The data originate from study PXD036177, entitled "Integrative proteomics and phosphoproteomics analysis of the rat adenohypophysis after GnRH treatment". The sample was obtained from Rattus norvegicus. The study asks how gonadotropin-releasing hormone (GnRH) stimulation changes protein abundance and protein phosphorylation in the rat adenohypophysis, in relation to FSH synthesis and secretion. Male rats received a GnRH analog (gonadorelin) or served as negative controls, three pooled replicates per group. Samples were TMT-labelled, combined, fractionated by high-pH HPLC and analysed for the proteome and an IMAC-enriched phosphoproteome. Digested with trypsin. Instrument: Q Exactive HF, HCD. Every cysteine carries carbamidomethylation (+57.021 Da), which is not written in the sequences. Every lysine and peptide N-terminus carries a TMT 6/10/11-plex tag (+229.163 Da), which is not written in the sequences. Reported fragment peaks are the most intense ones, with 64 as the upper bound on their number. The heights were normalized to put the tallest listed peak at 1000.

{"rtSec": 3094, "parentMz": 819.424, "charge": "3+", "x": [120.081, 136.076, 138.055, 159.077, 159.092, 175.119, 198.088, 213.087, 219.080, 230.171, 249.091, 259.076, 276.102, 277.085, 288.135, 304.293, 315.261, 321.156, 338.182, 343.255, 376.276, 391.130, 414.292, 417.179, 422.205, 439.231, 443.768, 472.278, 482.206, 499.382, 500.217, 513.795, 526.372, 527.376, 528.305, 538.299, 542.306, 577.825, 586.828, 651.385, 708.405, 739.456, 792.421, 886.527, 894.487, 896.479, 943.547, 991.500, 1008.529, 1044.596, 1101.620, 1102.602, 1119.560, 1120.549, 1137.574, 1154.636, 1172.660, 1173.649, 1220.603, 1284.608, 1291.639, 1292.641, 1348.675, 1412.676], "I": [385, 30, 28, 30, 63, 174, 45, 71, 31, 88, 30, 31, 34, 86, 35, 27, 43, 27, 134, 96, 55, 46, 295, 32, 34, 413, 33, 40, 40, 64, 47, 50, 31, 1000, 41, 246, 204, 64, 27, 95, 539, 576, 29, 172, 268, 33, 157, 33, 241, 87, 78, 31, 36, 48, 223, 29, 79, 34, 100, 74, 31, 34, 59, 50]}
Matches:
#1 IAIPDFGTGAM[Oxidation]ENWGLVTYR: 99%
Modifications: oxidation on M11 | Calculated mass: 2455.2409 Da | Matched intensity: 88% | Cleavages seen: 18 of 19
What each peak is: {"527.38": "b3", "739.46": "b5", "708.41": "y6", "439.23": "y3", "120.08": "imm F", "414.29": "b2", "894.49": "y7", "538.30": "y4", "1008.53": "y8", "1137.57": "y9", "175.12": "y1", "886.53": "b6", "943.55": "b7", "338.18": "y2", "1220.60": "y10-CH4SO", "343.26": "b1", "651.39": "y5", "230.17": "whole tag", "1044.60": "b8", "277.09": "internal M[Oxidation]E", "1172.66": "b10", "1101.62": "b9", "1284.61": "y10", "213.09": "internal PD", "499.38": "a3", "159.09": "imm W", "1348.68": "y12-CH4SO", "1412.68": "y12", "1120.55": "y9-NH3", "391.13": "internal M[Oxidation]EN", "315.26": "a1", "1119.56": "y9-H2O", "1292.64": "y11-CH4SO iso1", "276.10": "internal GAM[Oxidation]", "422.21": "y3-NH3", "991.50": "y8-NH3", "417.18": "internal PDFG", "259.08": "internal M[Oxidation]E-H2O", "219.08": "internal AM[Oxidation]", "1291.64": "y11-CH4SO", "249.09": "internal M[Oxidation]E-CO", "159.08": "internal GT", "136.08": "imm Y", "1154.64": "b10-H2O", "321.16": "y2-NH3"}